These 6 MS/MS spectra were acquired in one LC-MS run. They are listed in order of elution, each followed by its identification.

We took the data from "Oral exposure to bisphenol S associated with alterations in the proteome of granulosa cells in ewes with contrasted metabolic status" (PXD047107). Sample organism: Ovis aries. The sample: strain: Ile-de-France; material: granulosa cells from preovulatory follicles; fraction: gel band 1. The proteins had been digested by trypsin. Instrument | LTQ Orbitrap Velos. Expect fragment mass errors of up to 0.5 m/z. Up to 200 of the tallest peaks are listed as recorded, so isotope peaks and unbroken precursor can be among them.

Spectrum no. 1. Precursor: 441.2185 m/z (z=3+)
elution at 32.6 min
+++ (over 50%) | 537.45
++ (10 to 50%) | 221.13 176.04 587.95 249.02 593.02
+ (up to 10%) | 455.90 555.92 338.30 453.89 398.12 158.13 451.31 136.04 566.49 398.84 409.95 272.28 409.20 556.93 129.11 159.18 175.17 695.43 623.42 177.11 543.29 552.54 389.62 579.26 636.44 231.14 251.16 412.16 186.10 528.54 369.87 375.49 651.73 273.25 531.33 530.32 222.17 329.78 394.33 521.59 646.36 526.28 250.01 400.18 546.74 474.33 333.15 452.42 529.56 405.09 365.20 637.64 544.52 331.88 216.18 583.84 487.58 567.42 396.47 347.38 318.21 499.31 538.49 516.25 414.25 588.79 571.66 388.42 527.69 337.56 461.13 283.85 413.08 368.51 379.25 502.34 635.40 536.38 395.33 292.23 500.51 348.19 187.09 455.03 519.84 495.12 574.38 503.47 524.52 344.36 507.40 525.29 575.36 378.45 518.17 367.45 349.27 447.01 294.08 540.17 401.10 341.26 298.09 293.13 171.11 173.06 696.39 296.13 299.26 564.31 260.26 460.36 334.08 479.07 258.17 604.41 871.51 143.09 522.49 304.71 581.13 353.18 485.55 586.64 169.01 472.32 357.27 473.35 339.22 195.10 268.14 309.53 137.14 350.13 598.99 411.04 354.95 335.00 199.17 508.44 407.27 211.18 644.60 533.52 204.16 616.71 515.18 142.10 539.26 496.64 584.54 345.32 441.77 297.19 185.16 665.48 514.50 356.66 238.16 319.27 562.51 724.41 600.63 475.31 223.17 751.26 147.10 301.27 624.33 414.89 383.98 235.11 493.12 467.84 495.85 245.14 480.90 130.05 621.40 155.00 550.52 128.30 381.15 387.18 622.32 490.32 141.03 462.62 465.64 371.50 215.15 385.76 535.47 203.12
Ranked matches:
* FTYSKEDIYR - 99%
Modifications: none
Calculated mass: 1320.6350 Da
Precursor error: -1.0 ppm
Bonds covered: 8 of 9
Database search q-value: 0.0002
Annotated peaks: 136.04 immonium Y, 158.13 y1-NH3, 175.17 y1, 221.13 a2, 231.14 b2-H2O, 249.02 b2, 338.30 y2, 394.33 b3-H2O, 451.31 y3, 452.42 y3 13C, 455.90 y7(2+), 537.45 y8(2+), 566.49 y4, 567.42 y4 13C, 587.95 y9(2+), 695.43 y5, 696.39 y5 13C

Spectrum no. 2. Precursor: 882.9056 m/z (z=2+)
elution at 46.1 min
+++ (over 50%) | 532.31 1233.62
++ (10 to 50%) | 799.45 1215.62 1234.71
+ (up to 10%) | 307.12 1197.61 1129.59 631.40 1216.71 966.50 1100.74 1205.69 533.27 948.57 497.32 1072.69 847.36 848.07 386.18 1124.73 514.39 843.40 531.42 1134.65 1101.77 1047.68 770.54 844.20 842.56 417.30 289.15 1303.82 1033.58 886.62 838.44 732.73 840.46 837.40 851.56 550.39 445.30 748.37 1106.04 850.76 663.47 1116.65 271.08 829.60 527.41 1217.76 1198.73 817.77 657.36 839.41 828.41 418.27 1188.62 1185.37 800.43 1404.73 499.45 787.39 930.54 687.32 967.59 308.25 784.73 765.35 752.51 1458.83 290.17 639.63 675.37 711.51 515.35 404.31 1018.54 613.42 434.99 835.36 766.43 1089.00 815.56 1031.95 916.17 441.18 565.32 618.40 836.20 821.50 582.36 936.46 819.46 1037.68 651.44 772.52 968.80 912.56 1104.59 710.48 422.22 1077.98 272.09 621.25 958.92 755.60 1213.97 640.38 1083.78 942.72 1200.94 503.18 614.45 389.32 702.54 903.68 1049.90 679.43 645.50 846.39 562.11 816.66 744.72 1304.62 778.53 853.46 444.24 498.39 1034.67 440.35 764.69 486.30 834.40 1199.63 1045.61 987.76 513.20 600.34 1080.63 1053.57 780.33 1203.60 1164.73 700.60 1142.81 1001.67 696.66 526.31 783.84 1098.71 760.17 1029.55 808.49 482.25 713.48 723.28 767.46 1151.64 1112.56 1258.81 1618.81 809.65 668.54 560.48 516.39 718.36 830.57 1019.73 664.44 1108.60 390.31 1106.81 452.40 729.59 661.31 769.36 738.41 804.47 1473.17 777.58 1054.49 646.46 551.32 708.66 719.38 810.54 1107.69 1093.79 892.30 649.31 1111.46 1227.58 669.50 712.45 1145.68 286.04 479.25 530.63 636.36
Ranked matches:
* LSC(cam)TSSGWSPAVPQC(cam)K - 99%
Modifications: carbamidomethylation on C3 and carbamidomethylation on C15
Calculated mass: 1763.7971 Da
Precursor error: -0.3 ppm
Bonds covered: 8 of 15
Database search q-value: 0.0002
Annotated peaks: 289.15 y2-H2O, 307.12 y2, 417.30 y3-H2O, 514.39 y4-H2O, 515.35 y4-H2O 13C, 531.42 b5-H2O, 532.31 y4, 533.27 y4 13C, 631.40 y5, 799.45 y7, 800.43 y7 13C, 886.62 y8, 948.57 b9-H2O, 966.50 b9, 967.59 b9 13C, 1072.69 y9, 1129.59 y10, 1134.65 b11, 1205.69 a12, 1215.62 b12-H2O, 1233.62 b12, 1234.71 b12 13C, 1303.82 y12, 1304.62 y12 13C

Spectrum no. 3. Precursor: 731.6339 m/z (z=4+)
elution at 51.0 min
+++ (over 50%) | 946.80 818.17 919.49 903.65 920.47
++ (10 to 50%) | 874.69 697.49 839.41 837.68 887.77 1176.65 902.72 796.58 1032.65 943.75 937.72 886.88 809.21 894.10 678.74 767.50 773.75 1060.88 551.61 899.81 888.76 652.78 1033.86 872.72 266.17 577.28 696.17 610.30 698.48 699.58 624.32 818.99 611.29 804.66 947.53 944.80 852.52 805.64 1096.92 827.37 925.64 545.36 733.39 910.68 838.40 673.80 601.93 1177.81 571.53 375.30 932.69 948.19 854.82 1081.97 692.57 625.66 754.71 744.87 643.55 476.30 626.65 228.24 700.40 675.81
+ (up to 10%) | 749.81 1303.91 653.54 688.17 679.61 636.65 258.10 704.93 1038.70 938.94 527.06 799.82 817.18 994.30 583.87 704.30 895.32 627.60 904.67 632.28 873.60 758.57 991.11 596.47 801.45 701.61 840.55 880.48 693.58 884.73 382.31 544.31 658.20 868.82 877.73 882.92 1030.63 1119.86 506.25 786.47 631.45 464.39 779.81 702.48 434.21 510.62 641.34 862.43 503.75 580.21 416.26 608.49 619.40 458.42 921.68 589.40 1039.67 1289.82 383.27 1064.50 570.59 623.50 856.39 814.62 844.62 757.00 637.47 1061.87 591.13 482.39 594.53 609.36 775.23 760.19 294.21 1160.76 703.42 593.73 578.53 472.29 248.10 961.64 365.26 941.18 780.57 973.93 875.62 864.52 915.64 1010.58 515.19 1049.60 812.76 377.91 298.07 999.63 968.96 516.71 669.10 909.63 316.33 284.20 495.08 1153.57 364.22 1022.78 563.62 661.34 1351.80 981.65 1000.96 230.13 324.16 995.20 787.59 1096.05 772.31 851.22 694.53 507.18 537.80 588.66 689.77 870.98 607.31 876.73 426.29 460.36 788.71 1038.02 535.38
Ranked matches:
* KVFTQEADLSGITDDHKLEVSQVVHK - 99%
Modifications: none
Calculated mass: 2922.5087 Da
Precursor error: -0.8 ppm
Bonds covered: 16 of 25
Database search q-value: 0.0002
Annotated peaks: 228.24 b2, 284.20 y2, 375.30 b3, 464.39 y4-H2O, 476.30 b4, 482.39 y4, 696.17 b13(2+), 697.49 y6, 698.48 y6 13C, 767.50 y13(2+), 786.47 b7-H2O, 796.58 y7, 818.17 y14(2+), 874.69 y15(2+), 919.49 b8, 920.47 b8 13C, 925.64 y8, 943.75 b17(2+), 946.80 y17(2+), 1032.65 b9, 1038.70 y9, 1039.67 y9 13C, 1060.88 y19(2+), 1176.65 b11, 1177.81 b11 13C, 1289.82 b12, 1303.91 y11

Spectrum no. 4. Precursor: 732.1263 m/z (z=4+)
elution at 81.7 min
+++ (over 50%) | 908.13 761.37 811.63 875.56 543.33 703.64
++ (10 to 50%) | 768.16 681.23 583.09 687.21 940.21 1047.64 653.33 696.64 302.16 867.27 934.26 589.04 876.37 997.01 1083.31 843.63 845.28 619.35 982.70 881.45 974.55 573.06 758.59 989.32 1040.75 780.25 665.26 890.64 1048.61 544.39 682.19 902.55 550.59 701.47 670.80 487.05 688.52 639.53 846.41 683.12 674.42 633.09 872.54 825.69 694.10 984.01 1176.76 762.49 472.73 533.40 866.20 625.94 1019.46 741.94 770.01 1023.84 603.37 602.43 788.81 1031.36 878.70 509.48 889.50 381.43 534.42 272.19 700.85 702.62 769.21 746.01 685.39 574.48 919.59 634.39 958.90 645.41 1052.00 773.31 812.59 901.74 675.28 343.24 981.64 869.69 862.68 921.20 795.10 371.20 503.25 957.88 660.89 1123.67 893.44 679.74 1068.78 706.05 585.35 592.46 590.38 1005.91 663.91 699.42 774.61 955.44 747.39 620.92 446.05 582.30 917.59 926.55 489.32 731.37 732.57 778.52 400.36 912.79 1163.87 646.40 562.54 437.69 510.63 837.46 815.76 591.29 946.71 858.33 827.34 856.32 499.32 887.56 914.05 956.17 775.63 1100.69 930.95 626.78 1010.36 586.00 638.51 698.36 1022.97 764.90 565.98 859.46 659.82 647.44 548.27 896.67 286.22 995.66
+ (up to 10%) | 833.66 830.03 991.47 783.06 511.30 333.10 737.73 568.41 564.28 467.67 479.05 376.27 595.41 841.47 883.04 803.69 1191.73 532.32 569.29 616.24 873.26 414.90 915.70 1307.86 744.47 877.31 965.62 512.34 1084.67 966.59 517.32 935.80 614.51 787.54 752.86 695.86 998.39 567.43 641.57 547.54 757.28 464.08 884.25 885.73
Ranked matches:
* GFPIKEDFLEQSEQLFGAKPMSLTGR - 99%
Modifications: none
Calculated mass: 2924.4742 Da
Precursor error: +0.6 ppm
Bonds covered: 13 of 25
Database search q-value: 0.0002
Annotated peaks: 302.16 b3, 333.10 y3, 533.40 y5, 543.33 b5, 544.39 b5 13C, 583.09 y11(2+), 696.64 b12(2+), 703.64 y13(2+), 761.37 y7, 762.49 y7 13C, 768.16 y14(2+), 811.63 y15(2+), 875.56 y16(2+), 881.45 b15(2+), 889.50 y8, 908.13 y24(3+), 940.21 y17(2+), 1047.64 b9, 1048.61 b9 13C

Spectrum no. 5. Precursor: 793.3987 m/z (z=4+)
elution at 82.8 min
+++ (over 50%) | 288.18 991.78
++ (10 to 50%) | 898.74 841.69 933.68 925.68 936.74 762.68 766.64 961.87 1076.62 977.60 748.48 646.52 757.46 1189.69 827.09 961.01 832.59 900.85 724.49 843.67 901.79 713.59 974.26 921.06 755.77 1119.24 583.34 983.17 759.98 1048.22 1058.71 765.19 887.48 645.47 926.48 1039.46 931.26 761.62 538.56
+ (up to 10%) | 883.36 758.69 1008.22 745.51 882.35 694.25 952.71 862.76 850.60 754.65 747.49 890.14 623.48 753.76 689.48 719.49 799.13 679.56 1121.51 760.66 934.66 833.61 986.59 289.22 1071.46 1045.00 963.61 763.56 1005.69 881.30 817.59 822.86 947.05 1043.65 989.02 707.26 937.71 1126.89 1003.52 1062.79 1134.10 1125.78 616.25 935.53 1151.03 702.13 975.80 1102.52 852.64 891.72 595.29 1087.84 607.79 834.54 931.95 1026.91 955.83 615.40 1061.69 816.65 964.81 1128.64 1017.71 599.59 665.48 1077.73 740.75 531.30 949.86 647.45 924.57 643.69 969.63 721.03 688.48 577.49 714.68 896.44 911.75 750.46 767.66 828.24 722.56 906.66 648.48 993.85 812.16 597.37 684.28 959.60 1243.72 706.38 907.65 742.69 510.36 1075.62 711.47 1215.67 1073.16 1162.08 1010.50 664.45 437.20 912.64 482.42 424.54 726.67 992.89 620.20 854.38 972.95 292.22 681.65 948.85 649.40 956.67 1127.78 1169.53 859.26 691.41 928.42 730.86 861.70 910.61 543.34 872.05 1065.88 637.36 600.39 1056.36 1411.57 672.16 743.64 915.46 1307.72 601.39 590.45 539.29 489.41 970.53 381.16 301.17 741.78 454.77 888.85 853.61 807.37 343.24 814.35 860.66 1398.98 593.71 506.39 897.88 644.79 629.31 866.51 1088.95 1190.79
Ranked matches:
* HYYIAAEEVIWNYAPSGIDAFTKENLR - 99%
Modifications: none
Calculated mass: 3169.5509 Da
Precursor error: +4.7 ppm
Bonds covered: 12 of 26
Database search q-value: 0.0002
Annotated peaks: 288.18 y2, 301.17 b2, 531.30 y4, 719.49 b6, 724.49 y13(2+), 745.51 b12(2+), 759.98 y14(2+), 760.66 y6, 827.09 b13(2+), 841.69 y15(2+), 862.76 b14(2+), 898.74 y16(2+), 974.26 b17-H2O(2+), 977.60 b8, 991.78 y17(2+), 1048.22 y18(2+), 1076.62 b9, 1077.73 b9 13C, 1189.69 b10, 1190.79 b10 13C

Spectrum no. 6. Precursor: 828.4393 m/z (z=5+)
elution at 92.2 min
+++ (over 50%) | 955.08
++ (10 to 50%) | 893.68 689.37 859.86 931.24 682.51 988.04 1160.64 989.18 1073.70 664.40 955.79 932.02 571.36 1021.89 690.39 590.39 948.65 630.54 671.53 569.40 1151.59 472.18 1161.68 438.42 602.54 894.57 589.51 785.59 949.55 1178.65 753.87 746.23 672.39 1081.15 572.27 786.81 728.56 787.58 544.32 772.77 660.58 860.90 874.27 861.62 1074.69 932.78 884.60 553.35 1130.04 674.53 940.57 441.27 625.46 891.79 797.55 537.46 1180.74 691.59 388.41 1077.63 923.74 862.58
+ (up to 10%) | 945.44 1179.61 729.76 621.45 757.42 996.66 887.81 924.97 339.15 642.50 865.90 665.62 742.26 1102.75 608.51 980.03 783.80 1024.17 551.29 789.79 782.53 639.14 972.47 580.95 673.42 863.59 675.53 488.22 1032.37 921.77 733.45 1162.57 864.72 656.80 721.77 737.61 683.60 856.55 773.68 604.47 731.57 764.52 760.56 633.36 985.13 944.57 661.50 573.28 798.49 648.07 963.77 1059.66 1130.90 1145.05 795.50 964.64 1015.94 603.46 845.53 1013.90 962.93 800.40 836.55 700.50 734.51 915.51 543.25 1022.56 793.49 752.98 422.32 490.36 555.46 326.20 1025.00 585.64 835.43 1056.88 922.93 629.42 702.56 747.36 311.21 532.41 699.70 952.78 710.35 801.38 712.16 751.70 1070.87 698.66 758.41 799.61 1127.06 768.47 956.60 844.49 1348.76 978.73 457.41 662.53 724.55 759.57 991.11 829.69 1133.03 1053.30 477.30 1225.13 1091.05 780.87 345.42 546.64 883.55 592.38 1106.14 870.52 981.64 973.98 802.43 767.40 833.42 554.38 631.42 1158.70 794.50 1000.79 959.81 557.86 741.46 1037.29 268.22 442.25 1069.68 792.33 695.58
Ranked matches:
* SM(ox)QGGLVGSDETVALTAFVVIALHHGLVVFPDKTSEQLR - 99%
Modifications: oxidation on M2
Calculated mass: 4137.1569 Da
Precursor error: +0.8 ppm
Bonds covered: 12 of 38
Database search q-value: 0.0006
Annotated peaks: 477.30 b5, 590.39 b6, 689.37 b7, 690.39 b7 13C, 733.45 y6, 833.42 b9, 859.86 y23(3+), 861.62 y7, 931.24 y25(3+), 948.65 b10, 949.55 b10 13C, 988.04 y27(3+), 1073.70 y9, 1074.69 y9 13C, 1077.63 b11, 1160.64 b12-H2O, 1161.68 b12-H2O 13C, 1178.65 b12, 1179.61 b12 13C, 1348.76 b14